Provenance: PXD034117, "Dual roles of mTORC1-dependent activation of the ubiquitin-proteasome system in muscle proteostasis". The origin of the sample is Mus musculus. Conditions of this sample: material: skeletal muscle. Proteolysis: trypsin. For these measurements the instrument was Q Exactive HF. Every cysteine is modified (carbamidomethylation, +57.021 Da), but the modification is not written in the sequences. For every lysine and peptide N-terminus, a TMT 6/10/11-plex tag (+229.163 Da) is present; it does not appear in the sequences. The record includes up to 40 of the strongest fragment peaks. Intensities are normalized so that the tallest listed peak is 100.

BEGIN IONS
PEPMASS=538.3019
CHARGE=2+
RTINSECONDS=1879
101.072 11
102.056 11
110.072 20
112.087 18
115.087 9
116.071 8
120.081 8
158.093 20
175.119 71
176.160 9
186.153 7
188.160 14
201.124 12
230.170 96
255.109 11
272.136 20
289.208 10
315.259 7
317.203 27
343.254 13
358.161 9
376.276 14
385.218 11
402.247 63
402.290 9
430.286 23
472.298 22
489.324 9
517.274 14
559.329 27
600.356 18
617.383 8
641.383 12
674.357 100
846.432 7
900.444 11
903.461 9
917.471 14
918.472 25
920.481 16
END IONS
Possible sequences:
* SLEDLNR (98%)
Modifications: only the fixed ones; Mass error: +1.9 ppm; Matched intensity: 64%; Cleavages seen: 5 of 6; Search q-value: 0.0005; Protein match: Apolipoprotein A-IV (Apoa4, P06728); Protein positions: 288-294; Species: Mus musculus; Observed mass: 1074.589 Da
Fragment annotation: 175.119 -> y1, 402.247 -> y3, 517.274 -> y4, 317.203 -> b1, 430.286 -> b2, 559.329 -> b3, 674.357 -> b4, 158.093 -> y1-NH3, 272.136 -> y2-NH3, 385.218 -> y3-NH3, 289.208 -> a1, 402.290 -> a2, 358.161 -> LED internal, 102.056 -> immonium E, 112.087 -> immonium R-NH3, 230.170 -> tag ion